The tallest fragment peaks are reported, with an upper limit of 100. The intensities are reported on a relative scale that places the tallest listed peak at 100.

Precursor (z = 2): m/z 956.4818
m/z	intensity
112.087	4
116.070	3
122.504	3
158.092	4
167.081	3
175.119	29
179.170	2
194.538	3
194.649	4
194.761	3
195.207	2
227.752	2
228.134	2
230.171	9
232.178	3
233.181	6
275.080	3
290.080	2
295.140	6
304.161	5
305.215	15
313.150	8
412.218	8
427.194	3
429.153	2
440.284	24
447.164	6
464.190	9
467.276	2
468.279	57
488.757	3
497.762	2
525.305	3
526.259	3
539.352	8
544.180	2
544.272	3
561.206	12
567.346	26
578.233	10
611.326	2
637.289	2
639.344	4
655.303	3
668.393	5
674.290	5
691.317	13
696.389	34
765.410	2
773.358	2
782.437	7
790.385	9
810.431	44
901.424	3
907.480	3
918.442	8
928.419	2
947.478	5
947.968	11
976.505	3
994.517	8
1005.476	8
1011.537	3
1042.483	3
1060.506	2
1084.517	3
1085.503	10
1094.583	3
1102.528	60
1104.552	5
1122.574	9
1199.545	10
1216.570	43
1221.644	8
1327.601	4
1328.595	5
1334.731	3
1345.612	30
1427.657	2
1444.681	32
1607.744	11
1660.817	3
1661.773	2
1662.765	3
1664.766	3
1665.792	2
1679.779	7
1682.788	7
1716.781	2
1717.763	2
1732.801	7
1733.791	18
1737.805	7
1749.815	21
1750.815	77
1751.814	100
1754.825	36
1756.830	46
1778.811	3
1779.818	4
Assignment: [+304.2071]-YVENPSQVLNC[+57.0215]ER (0.99)
Molecular formula: C75[13C]7H131N21[15N]2O27S
Calculated mass: 1910.9481 Da
Error: +0.5 ppm
Explained intensity: 59%
Bond coverage: 12 of 12
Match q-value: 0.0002
From protein: Nuclear pore complex protein Nup155 (NUP155, O75694)
Residues: 1334-1346
Fragment assignments: 112.087 = imm(R-NH3); 158.092 = y1-NH3; 175.119 = y1; 228.134 = internal QV; 275.080 = internal NC[+57.0215]; 290.080 = internal C[+57.0215]E; 295.140 = internal PSQ-H2O; 304.161 = y2; 305.215 = whole tag; 313.150 = internal PSQ; 412.218 = internal PSQV; 427.194 = internal NPSQ; 440.284 = a1; 447.164 = y3-NH3; 464.190 = y3; 468.279 = b1; 525.305 = internal PSQVL; 539.352 = a2; 561.206 = y4-NH3; 567.346 = b2; 578.233 = y4; 639.344 = internal PSQVLN; 668.393 = a3; 674.290 = y5-NH3; 691.317 = y5; 696.389 = b3; 773.358 = y6-NH3; 782.437 = a4; 790.385 = y6; 810.431 = b4; 901.424 = y7-NH3; 907.480 = b5; 918.442 = y7; 947.478 = prec-H2O 2+; 947.968 = prec-NH3 2+; 976.505 = b6-H2O; 994.517 = b6; 1005.476 = y8; 1084.517 = y9-H2O; 1085.503 = y9-NH3; 1094.583 = a7; 1102.528 = y9; 1104.552 = b7-H2O; 1122.574 = b7; 1199.545 = y10-NH3; 1216.570 = y10; 1221.644 = b8; 1327.601 = y11-H2O; 1328.595 = y11-NH3; 1334.731 = b9; 1345.612 = y11; 1427.657 = y12-NH3; 1444.681 = y12

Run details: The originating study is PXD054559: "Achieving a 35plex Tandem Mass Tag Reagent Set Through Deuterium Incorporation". The sample analysed here came from Homo sapiens. Conditions of this sample: material: cells. Enzymatic digestion was performed using trypsin. Fragmentation was carried out by HCD.